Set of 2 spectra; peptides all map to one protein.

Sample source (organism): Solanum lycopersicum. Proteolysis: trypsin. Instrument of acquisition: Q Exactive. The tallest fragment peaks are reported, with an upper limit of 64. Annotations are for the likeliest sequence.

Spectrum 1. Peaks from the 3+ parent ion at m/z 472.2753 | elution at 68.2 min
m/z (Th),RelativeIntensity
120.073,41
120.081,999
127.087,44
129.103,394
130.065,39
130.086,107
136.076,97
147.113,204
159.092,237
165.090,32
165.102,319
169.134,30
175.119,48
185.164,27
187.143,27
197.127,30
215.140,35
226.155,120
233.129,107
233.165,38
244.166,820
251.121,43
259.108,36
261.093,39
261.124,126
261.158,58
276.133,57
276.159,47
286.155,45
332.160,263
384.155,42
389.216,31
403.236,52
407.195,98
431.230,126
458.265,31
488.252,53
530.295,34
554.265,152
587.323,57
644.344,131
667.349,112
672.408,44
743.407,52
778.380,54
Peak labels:
147.11 y1
244.17 y2
458.27 y4
644.34 y5
743.41 y6
587.32 y10^2+
672.41 b6
129.10 y1-18
130.09 y1-17
226.16 y2-18
332.16 int PYA
389.22 int KPY
431.23 int PYAV
530.30 int PYAVV
136.08 imm(Y)
159.09 imm(W)
Likeliest peptide: LKPYAVVWVDPK [0.99]

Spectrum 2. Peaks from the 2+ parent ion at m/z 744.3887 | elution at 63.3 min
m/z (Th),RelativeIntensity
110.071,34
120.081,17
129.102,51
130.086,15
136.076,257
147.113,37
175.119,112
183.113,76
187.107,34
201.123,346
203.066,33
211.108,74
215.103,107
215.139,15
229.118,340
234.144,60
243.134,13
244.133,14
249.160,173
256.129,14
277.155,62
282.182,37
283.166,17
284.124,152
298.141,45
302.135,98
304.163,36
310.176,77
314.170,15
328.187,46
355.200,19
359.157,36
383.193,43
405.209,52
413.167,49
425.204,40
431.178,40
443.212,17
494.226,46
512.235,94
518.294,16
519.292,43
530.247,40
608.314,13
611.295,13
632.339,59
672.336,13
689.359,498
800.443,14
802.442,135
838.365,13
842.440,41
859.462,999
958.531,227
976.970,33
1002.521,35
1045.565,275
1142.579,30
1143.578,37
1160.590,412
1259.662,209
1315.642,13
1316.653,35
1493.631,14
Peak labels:
175.12 y1
304.16 y2
405.21 y3
518.29 y4
632.34 y5
689.36 y6
802.44 y7
859.46 y8
958.53 y9
1045.57 y10
1160.59 y11
1259.66 y12
229.12 b2
328.19 b3
443.21 b4
530.25 b5
672.34 y6-17
842.44 y8-17
1142.58 y11-18
211.11 b2-18
310.18 b3-18
425.20 b4-18
512.24 b5-18
201.12 a2
187.11 int SV
203.07 int DS
215.10 int VD
215.14 int LT
284.12 int VDS-18
302.14 int VDS
314.17 int VVD
359.16 int DSVG
1143.58 y11-18 isotope
Likeliest peptide: EVVDSVGIGNLTER [0.99]

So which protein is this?
C2 domain-containing protein (LOC101259408, A0A3Q7FH75).

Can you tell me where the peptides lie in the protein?
LKPYAVVWVDPK (27-38), EVVDSVGIGNLTER (98-111).

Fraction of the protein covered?
26/349 residues (7%).